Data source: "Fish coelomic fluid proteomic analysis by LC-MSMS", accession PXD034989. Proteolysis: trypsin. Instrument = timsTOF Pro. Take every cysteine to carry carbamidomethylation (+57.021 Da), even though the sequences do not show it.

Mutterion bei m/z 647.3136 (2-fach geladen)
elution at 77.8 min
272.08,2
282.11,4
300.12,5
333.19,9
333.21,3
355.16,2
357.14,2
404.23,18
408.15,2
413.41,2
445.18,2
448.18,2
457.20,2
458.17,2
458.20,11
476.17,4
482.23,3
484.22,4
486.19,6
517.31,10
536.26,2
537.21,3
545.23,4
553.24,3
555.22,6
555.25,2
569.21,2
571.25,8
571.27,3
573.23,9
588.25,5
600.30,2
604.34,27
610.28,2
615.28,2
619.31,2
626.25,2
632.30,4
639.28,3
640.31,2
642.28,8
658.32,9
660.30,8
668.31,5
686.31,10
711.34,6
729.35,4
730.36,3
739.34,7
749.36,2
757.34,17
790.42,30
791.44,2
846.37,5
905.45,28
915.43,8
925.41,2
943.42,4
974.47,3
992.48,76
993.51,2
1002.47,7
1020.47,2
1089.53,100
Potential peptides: {"GFPSDWSLAWK": "99%"}
Molecular formula: C63H84N14O16
Monoisotopic mass: 1292.6190 Da
Assignments:
- y9, 1089.53
- y8, 992.48
- y6, 790.42
- y7, 905.45
- y5, 604.34
- y3, 404.23
- y4, 517.31
- internal PSDWSL, 686.31
- internal PSDWS, 573.23
- y2, 333.19
- b5-18, 486.19
- internal PSD, 300.12
- b9-18, 943.42
- internal PSD-18, 282.11
- internal SDWS, 476.17
- y8-18, 974.47
- y9-18^2, 536.26